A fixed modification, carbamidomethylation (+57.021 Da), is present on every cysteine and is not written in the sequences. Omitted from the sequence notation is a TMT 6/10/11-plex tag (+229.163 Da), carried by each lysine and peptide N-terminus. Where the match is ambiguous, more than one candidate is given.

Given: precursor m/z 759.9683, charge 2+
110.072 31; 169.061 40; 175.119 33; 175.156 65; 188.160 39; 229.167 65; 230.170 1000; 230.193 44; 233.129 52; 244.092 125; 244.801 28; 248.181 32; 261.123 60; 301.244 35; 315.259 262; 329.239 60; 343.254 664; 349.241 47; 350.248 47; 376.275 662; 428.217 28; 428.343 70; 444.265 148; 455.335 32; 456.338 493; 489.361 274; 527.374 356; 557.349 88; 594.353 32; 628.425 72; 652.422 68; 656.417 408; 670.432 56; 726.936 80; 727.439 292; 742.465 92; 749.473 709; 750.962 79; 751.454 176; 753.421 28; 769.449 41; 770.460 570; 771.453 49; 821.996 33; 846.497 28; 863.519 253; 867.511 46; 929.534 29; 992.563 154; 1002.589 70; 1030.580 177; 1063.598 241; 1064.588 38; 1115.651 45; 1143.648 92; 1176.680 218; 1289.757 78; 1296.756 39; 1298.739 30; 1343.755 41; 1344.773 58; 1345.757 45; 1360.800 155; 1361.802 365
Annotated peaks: 376.275 (y1), 489.361 (y2), 652.422 (y3), 749.473 (y4), 863.519 (y5), 992.563 (y6), 1063.598 (y7), 1176.680 (y8), 343.254 (b1), 456.338 (b2), 527.374 (b3), 656.417 (b4), 770.460 (b5), 867.511 (b6), 1030.580 (b7), 846.497 (y5-NH3), 315.259 (a1), 428.343 (a2), 628.425 (a4), 742.465 (a5), 750.962 (precursor-H2O++), 751.454 (precursor-NH3++), 233.129 (internal PY-CO), 244.092 (internal EN), 261.123 (internal PY), 230.170 (intact tag)
Putative peptide: LLAENPYIK
Assignment confidence: 99%
Mods: only the fixed ones | Chemical formula: C66[13C]8H121N13[15N]2O18 | Precursor error: -0.2 ppm | Explained intensity: 74% | Cleavages seen: 8 of 8 | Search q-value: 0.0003 | Neutral mass: 1517.922 Da | Order not shown by the fragments: none

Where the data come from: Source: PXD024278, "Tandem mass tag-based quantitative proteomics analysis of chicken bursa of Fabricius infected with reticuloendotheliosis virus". The sample comes from Gallus gallus. Experimental condition: strain: specific-pathogen-free chicken; material: bursa of Fabricius; fraction: 8. Cleavage enzyme: trypsin. How were the spectra acquired? On Q Exactive Plus, using HCD.